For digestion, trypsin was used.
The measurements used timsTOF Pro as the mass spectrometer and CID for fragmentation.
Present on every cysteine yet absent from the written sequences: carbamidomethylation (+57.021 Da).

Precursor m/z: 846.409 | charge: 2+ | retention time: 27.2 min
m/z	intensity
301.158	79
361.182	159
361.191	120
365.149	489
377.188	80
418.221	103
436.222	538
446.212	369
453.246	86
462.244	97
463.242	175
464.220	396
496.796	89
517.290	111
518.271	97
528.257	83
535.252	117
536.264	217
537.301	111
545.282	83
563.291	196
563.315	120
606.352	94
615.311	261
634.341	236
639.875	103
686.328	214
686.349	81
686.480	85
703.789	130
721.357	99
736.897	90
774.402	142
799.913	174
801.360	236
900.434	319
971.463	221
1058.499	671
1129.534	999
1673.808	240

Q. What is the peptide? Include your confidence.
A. GSYGVVASAVDSHTGER
Probability: 99%

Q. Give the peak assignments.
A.
y3 361.182
b4 365.149
a5 436.222
b5-H2O 446.212
b5 464.220
b6-H2O 545.282
b6 563.291
y6 686.328
b8 721.357
y7 801.360
y8 900.434
y9 971.463
y10 1058.499
y11 1129.534